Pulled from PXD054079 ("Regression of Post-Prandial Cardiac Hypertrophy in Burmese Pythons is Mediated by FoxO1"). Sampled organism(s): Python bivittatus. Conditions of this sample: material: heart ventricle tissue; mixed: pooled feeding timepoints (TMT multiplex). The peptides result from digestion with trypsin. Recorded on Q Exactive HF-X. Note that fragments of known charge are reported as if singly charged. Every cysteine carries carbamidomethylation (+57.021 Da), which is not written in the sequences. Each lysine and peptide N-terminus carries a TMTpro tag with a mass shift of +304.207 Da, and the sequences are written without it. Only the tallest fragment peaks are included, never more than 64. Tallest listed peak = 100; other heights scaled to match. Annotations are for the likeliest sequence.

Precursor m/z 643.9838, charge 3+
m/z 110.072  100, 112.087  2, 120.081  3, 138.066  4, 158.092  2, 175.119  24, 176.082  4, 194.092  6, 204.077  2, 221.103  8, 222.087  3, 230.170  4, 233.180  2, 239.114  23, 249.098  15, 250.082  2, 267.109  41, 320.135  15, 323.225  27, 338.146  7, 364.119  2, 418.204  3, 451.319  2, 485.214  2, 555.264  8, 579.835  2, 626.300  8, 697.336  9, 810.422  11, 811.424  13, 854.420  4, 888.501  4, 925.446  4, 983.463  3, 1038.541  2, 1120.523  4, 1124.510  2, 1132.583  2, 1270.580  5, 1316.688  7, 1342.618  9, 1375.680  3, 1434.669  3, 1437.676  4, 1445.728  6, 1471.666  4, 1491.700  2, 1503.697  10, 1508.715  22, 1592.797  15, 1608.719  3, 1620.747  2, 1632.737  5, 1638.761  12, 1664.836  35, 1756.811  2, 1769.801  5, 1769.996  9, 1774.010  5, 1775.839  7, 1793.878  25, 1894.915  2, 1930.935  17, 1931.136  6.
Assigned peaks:
mz,ion
175.119,y1 +R
418.204,y3 +QD
555.264,y4 +H
626.300,y5 +A
697.336,y6 +A
810.422,y7 +L
925.446,y8 +D
1120.523,b7
1375.680,b10 +LAA
158.092,y1-NH3
1270.580,y11-H2O
110.072,imm H
112.087,imm R-NH3
120.081,imm F
Call: HEAFESDLAAHQDR
Assignment confidence: secure
PTMs: only the fixed ones; Formula: C76[13C]7H125N23[15N]2O28; Calculated mass: 1928.9301 Da; Error: -0.3 ppm; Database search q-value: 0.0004